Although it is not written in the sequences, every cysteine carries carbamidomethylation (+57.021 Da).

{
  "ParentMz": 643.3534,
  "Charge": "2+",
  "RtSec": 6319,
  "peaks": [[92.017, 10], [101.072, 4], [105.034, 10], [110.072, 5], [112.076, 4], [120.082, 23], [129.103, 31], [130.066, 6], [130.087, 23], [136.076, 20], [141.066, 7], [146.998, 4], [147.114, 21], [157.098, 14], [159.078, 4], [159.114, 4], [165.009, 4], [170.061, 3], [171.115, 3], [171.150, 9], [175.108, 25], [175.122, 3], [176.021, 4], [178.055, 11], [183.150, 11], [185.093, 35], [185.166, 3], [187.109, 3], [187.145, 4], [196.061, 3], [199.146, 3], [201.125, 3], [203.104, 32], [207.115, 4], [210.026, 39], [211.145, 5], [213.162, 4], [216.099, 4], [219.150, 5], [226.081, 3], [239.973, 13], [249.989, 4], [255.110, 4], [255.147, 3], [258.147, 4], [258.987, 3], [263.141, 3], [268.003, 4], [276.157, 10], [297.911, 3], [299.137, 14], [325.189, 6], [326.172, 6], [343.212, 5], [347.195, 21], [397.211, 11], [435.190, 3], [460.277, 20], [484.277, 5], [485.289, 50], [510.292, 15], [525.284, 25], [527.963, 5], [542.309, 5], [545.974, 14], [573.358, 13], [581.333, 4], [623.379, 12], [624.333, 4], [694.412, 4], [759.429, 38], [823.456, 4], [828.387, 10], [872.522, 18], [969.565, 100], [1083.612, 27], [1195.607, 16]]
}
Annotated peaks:
129.10 → y1-H2O
130.09 → y1-NH3
147.11 → y1
175.11 → a2
183.15 → int(PI-CO)
185.09 → b2-H2O
203.10 → b2
211.15 → int(PI)
216.10 → int(TN)
258.15 → y2-H2O
276.16 → y2
299.14 → b3-H2O
325.19 → int(NPI)
326.17 → int(PID)
347.20 → y3
397.21 → int(PIDA)
460.28 → y4
485.29 → y9++
510.29 → int(PIDAL)
542.31 → y10++
573.36 → y5
623.38 → int(PIDALL)
759.43 → y7
969.57 → y9
1083.61 → y10
Sequence: TTNPIDALLAEK
Est. probability: 99%
Modifications: none
Calculated monoisotopic mass: 1284.6925 Da
Share of listed intensity explained: 59%
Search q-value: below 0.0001

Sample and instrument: Enzymatic digestion was performed using trypsin. Instrument: Q Exactive.